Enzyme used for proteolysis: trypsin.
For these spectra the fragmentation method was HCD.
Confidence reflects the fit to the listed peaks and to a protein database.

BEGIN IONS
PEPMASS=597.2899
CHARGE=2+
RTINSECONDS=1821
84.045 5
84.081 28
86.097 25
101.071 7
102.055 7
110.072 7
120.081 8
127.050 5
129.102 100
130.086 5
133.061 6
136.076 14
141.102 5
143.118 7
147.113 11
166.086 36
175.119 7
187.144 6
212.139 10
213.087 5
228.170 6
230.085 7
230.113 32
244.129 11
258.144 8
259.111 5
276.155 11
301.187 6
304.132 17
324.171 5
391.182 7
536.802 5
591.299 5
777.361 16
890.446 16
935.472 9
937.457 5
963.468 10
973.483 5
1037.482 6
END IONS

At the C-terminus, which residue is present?
Lysine, i.e. K.

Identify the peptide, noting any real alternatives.
1) [Carbamidomethyl]-VM[Oxidation]IGESIDEK (confidence 85%)

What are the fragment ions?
{"84.05": "imm(E-H2O)", "84.08": "imm(K-NH3)", "86.10": "imm(L/I)", "102.06": "imm(E)", "129.10": "a1", "130.09": "y1-NH3", "147.11": "y1", "258.14": "y2-H2O", "276.16": "y2", "304.13": "b2", "391.18": "y3", "591.30": "y5", "777.36": "y7", "890.45": "y8", "973.48": "y9-CH4SO", "1037.48": "y9"}

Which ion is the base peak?
m/z 129.102 = a1; the first residue (V), charge 1+, minus CO.

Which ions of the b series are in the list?
b2.